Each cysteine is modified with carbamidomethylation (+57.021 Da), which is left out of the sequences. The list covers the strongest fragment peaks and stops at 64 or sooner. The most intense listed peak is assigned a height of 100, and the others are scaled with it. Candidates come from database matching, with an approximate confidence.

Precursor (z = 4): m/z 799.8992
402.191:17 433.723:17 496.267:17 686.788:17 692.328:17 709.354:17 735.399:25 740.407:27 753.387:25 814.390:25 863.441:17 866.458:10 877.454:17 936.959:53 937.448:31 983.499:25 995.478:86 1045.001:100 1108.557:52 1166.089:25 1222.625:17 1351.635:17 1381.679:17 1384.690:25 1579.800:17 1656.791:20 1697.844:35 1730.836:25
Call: LRPEMLQDLRENTEFSELELQEWYK
Probability correct: 90%
Elemental formula: C142H218N36O46S | Calculated monoisotopic mass: 3195.5547 Da | Explained intensity: 55% | Bond coverage: 8 of 24 | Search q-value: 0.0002 | Precursor neutral mass: 3195.568 Da | Residues the ladder does not order: L1-L6, Q7-D8, L9-E14, S16-E17, Q21-K25
Interpreted peaks: 433.723 y6²⁺; 740.407 b6; 863.441 b14²⁺; 936.959 b15²⁺; 983.499 b8; 995.478 y7; 1045.001 b17²⁺; 1108.557 y8; 1166.089 b19²⁺; 1222.625 b20²⁺; 1579.800 b13-NH3

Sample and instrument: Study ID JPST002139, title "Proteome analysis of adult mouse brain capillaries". The biological material was derived from Mus musculus. The study sets up a method to isolate brain capillaries from a single mouse brain for proteomic analysis of the blood-brain barrier. This deposit holds the adult mouse data: brain capillary fractions and whole brain lysates, later compared with neonatal capillary fractions. Recorded for this sample: time: adult. Digestion: trypsin. Recorded on TripleTOF 5600.